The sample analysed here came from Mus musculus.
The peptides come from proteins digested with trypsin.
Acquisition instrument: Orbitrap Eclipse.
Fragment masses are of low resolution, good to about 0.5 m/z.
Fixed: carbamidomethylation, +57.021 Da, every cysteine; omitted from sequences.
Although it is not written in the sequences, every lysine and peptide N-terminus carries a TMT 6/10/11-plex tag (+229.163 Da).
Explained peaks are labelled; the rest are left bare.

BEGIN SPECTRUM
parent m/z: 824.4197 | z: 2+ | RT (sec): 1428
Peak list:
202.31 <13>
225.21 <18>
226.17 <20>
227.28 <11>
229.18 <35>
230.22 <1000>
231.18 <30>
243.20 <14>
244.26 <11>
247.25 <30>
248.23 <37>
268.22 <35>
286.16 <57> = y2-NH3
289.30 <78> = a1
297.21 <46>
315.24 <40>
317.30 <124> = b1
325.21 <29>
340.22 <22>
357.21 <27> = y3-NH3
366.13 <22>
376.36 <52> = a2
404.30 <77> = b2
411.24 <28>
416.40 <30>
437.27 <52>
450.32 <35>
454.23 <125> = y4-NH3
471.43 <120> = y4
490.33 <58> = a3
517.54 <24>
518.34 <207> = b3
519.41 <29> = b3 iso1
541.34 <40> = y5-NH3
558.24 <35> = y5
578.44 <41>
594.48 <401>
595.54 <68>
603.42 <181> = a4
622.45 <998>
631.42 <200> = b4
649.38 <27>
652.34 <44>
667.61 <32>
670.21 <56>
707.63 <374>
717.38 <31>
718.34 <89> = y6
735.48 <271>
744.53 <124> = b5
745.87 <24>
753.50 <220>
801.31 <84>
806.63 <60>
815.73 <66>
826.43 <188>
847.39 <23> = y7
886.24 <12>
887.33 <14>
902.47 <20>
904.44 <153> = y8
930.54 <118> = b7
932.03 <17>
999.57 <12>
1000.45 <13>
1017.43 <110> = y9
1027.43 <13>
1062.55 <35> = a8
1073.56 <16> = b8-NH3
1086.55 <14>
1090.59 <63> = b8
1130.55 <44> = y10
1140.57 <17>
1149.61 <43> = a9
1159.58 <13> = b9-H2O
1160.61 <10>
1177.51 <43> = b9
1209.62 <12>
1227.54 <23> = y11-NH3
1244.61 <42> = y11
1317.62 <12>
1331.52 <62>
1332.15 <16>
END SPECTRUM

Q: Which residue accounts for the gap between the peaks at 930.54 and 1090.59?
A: Gap: 160.05 | Match: cysteine (C) with carbamidomethylation | Residue mass: 160.03

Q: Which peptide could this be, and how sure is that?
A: SSNLLGECSPAQR (0.99)

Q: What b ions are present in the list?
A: b1, b2, b3, b4, b5, b7, b8 and b9.

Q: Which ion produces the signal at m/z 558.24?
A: m/z 558.24 is y5: the last 5 residues (SPAQR), charge 1+.

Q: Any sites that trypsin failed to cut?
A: Zero.

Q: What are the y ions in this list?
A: y4, y5, y6, y7, y8, y9, y10 and y11.